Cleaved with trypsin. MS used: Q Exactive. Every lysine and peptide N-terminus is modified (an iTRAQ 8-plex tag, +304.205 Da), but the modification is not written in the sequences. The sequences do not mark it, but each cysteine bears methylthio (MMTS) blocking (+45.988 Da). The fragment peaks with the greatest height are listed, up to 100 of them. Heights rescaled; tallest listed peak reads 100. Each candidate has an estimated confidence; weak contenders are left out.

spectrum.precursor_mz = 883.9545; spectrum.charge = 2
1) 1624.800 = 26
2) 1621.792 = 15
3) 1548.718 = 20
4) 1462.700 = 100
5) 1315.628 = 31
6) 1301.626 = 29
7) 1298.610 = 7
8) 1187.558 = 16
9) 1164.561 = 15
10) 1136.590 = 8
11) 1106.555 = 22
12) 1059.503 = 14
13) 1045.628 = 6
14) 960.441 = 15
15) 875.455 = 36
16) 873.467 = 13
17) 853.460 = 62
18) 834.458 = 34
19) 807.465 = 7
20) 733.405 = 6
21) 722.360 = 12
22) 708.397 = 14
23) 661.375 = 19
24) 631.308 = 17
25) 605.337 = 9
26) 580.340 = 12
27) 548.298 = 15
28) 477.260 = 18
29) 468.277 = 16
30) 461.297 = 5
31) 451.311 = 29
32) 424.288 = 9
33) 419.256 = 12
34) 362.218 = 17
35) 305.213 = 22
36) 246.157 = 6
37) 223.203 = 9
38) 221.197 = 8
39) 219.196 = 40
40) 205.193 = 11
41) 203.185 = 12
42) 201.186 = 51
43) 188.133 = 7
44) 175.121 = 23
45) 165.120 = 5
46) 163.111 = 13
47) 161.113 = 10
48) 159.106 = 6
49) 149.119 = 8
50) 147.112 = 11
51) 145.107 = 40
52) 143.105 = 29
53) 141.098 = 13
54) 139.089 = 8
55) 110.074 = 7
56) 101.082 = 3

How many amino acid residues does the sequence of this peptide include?
The peptide has 12 residues.

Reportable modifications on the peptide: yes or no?
None to report.

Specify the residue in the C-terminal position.
Arginine, R.

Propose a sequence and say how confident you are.
FQQVNSQPTEER
Probability: 0.99

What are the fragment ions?
175.121 [y1], 305.213 [intact tag], 424.288 [a1], 580.340 [b2], 631.308 [y5], 708.397 [b3], 807.465 [b4], 875.455 [p-17(2+)], 960.441 [y8], 1059.503 [y9], 1136.590 [b7], 1187.558 [y10], 1298.610 [y11-17], 1315.628 [y11]

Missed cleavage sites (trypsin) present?
No, none.

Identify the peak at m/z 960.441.
m/z: 960.441 | Ion: y8 | Description: the last 8 residues (NSQPTEER), charge 1+